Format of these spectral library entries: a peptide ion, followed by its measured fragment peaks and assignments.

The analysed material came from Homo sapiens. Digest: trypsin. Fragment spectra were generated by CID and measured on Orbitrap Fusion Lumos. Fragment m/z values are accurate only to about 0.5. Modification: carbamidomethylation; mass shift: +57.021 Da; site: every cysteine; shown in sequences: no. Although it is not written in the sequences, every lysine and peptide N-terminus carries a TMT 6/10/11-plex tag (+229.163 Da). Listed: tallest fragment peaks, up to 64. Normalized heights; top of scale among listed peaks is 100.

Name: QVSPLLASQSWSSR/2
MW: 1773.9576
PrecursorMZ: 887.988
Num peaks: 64
330.23 19 a1
358.24 48 b1
429.34 8 a2
457.33 31 b2
516.26 7 a3
544.37 34 b3
618.13 5
700.53 4 y13-18^2
705.11 5
718.28 7
719.74 4
726.51 6 a5
750.53 7 y6
754.53 25 b5
762.28 4
775.46 9
782.51 4
787.51 6
814.68 5
837.45 19 y7
839.57 9 a6
847.12 5
849.13 6
852.20 5
855.10 7
856.08 12
857.01 4
860.26 5
864.23 5
865.54 4
866.65 27
867.65 26 b6
870.30 18
871.68 4
873.03 14
876.10 4
879.24 45 p-18^2
908.45 26 y8
938.63 23 b7
1021.65 17 y9
1025.51 6
1033.53 13
1077.63 5
1134.70 8 y10
1153.77 9 b9
1213.68 4 y11-18
1222.73 5 b10-18
1231.72 100 y11
1232.63 7 y11+i
1240.79 10 b10
1300.73 7 y12-18
1318.76 98 y12
1319.71 6 y12+i
1328.76 4
1417.79 61 y13
1426.84 6 b11
1528.83 5
1545.81 16
1600.82 4 b13
1616.92 20
1617.92 21
1618.90 11
1619.85 19
1620.97 16
Confidence in the match: 99%

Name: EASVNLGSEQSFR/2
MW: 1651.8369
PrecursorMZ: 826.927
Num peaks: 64
331.27 17 a1
359.25 46 b1
402.30 10 a2
409.26 6 y3
430.30 32 b2
489.27 8 a3
499.34 11 b3-18
517.35 50 b3
519.34 10 y4-18 or y9^2
520.36 10
537.37 53 y4
588.40 17 a4
598.49 15 b4-18
616.41 40 b4
633.44 6
666.40 14 y5
702.56 5 a5
714.62 5
730.50 74 b5
731.55 6 b5+i
753.46 16 y6
773.30 5
777.97 7
793.48 8 y7-17
795.02 32
798.04 5
803.02 13
803.97 6
805.95 14
809.14 27
810.42 64 y7
811.99 17
815.55 6 a6
818.22 100 p-18^2
843.53 45 b6
900.57 29 b7
906.40 5 y8-17
923.58 33 y8
969.51 6 b8-18
987.66 21 b8
1003.48 7
1020.69 12
1037.60 83 y9
1038.63 7 y9+i
1088.73 10
1098.59 15 b9-18
1099.57 5
1116.67 66 b9
1136.65 41 y10
1223.68 65 y11
1244.67 23 b10
1294.73 96 y12
1313.70 8 b11-18
1331.73 15 b11
1423.76 29
1460.84 13 b12-18
1477.81 8
1478.79 23 b12
1480.82 5
1494.76 52
1495.75 56
1496.80 30
1497.84 34
1498.80 38
Confidence in the match: 99%

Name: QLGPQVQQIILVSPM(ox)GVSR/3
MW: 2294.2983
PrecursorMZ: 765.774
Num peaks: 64
358.16 2 b1
376.29 5
426.93 2
491.34 2
504.39 10
505.36 5
537.98 2 y10^2
555.07 22 b8^2
597.71 4
603.49 4
611.67 85 b9^2
612.64 4
641.13 2
654.20 3
662.35 28 y6
663.35 14 y6+i
668.27 100 b10^2
674.75 6
675.44 4
684.55 2
709.63 2
718.52 4
719.44 3
720.16 3
722.83 2
724.93 52 b11^2
726.37 2
731.19 5
738.89 2
742.14 2
744.36 2
745.08 4
748.15 5
749.41 44 y7
750.42 23 y7+i
751.49 3
754.41 6
757.22 2
774.34 13 b12^2
808.98 3
814.43 2
817.91 30 b13^2
838.02 2
846.72 6
847.47 6
848.47 21 y8
849.47 13 y8+i
852.60 8 b6
853.61 4 b6+i
867.71 2
882.75 2
895.86 2
896.95 12
961.59 12 y9
962.59 6
980.64 2 b7
1018.08 8
1074.67 8 y10
1075.66 8
1108.65 2 b8
1109.73 3
1148.74 2
1547.01 2 b12
1547.98 4
Confidence in the match: 99%